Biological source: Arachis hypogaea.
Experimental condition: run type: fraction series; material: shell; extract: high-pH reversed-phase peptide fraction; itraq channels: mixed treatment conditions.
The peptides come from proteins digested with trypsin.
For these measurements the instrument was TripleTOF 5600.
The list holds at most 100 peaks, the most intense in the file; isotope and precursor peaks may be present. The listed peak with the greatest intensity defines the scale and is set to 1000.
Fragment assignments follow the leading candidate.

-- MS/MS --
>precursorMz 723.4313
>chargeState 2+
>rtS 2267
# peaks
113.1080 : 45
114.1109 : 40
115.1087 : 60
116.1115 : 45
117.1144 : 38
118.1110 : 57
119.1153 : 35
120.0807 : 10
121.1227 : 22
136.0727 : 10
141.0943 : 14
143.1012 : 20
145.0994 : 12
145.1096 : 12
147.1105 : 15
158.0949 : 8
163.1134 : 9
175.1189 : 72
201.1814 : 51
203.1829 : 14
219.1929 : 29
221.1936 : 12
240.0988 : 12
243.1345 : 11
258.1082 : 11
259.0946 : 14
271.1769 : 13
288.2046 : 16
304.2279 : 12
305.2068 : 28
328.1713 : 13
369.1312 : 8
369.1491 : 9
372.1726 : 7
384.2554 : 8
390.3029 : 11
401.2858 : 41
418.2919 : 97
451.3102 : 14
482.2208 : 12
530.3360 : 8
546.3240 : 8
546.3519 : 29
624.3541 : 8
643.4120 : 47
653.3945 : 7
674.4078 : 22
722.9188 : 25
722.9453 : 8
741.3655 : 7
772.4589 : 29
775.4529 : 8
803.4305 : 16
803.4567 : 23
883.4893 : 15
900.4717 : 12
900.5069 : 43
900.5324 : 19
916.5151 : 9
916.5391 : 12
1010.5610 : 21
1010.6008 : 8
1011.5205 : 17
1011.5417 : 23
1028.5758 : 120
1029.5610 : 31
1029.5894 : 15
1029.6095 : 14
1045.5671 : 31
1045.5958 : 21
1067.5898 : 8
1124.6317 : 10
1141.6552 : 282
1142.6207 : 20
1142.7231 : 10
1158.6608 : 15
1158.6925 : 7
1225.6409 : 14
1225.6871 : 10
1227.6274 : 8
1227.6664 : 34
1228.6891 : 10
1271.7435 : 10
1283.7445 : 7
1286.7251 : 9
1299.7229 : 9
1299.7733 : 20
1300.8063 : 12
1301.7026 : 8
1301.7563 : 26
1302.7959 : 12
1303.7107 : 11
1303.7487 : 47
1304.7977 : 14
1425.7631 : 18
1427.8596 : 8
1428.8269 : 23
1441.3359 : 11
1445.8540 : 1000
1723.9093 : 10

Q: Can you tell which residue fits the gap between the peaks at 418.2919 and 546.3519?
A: With a residue mass of 128.0586, glutamine (Q) matches the gap of 128.0600.

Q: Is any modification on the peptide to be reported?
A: Yes; an iTRAQ 8-plex tag on the N-terminus.

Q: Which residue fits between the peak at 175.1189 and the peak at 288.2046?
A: The spacing of 113.0857 matches leucine or isoleucine (L/I), whose residue mass is 113.0841.

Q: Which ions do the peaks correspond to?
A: y1 (175.1189) | y2 (288.2046) | y3 (401.2858) | y4 (530.3360) | y5 (643.4120) | y6 (772.4589) | y7 (900.5069) | y8 (1028.5758) | b1 (418.2919) | b2 (546.3519) | b3 (674.4078) | b4 (803.4567) | b5 (916.5391) | b6 (1045.5958) | b7 (1158.6608) | b8 (1271.7435) | y1-NH3 (158.0949) | y2-NH3 (271.1769) | y3-NH3 (384.2554) | y7-NH3 (883.4893) | y8-H2O (1010.5610) | y8-NH3 (1011.5417) | b7-NH3 (1141.6552) | a1 (390.3029) | precursor (1445.8540) | int(ELE) (372.1726) | tag reporter (113.1080) | tag reporter (114.1109) | tag reporter (115.1087) | tag reporter (116.1115) | tag reporter (117.1144) | tag reporter (118.1110) | tag reporter (119.1153) | tag reporter (121.1227)

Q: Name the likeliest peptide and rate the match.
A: [iTRAQ8plex]-LQQELELLR (99%)